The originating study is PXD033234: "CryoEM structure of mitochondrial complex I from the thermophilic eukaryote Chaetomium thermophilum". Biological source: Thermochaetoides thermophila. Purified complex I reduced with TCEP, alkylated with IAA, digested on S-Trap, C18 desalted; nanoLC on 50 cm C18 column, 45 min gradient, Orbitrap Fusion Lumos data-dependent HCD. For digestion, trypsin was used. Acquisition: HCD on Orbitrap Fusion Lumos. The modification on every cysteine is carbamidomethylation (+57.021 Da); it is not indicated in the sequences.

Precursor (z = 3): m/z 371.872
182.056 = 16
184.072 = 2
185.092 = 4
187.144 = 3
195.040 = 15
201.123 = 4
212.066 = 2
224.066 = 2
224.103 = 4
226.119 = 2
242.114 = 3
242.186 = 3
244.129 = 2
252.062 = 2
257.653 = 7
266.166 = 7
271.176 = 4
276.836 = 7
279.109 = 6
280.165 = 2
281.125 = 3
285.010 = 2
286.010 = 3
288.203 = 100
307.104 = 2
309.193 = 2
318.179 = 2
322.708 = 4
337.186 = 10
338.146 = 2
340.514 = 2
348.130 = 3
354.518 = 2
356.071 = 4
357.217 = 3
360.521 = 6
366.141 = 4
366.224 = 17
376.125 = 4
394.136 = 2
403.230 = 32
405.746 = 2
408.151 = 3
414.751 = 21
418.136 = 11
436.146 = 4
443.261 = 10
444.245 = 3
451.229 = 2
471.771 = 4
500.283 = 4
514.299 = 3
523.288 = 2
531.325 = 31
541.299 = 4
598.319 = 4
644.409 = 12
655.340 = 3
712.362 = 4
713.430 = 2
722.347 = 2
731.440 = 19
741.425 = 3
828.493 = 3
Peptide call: NGGGPSIKDLR 0.99
Calculated monoisotopic mass: 1112.5938 Da; Matched intensity: 69%; Cleavages seen: 9 of 10; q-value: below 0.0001; Protein's organism: Chaetomium thermophilum; Measured neutral mass: 1112.594 Da; Stretches of unproven order: L10-R11
Ion assignments: y(2) 288.203 | y(3) 403.230 | y(4) 531.325 | y(4)²⁺ 266.166 | y(5) 644.409 | y(5)²⁺ 322.708 | y(6) 731.440 | y(6)²⁺ 366.224 | y(7) 828.493 | y(7)²⁺ 414.751 | y(8)²⁺ 443.261 | y(9)²⁺ 471.771 | y(10)²⁺ 500.283 | y(2)-NH3 271.176 | y(4)-NH3 514.299 | y(4)-NH3²⁺ 257.653 | y(6)-H2O 713.430 | y(6)-H2O²⁺ 357.217 | y(7)-H2O²⁺ 405.746 | b(3)-NH3 212.066 | b(5)-NH3 366.141 | int PS 185.092 | int SI 201.123 | int GPS-H2O 224.103 | int GPS 242.114 | int IK 242.186 | int KD 244.129 | int SIKD 444.245 | int PSIKD 541.299